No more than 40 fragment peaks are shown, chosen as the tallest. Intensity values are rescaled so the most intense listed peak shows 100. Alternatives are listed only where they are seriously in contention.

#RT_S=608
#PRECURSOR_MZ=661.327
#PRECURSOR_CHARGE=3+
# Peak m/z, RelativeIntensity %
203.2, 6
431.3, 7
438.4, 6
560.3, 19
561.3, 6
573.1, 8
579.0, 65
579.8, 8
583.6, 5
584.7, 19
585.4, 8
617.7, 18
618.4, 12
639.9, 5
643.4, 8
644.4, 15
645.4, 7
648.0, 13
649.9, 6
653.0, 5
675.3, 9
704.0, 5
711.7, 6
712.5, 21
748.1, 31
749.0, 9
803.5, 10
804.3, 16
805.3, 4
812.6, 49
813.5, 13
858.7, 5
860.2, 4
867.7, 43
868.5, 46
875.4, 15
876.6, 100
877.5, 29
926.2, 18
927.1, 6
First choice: M[Oxidation]GTPGTSAGALFLSSASAPSR (confidence 0.45); or something else (confidence 0.55)
Neutral mass: 1980.959 Da
Labelled peaks:
mz,ion
675.3,y7
875.4,y9 +LS
438.4,y9^2+
711.7,y15^2+
812.6,b18^2+
803.5,b18-H2O^2+

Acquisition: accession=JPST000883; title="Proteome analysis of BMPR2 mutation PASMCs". Organism: Mus musculus. Conditions of this sample: material: pulmonary artery smooth muscle cells; genotype: BMPR2 mutant, PERK conditional knockout; treatment: hypoxia. Cleaved with trypsin. The spectra were recorded on Orbitrap Fusion ETD. Low-resolution MS/MS; allow 0.5 m/z on fragment masses.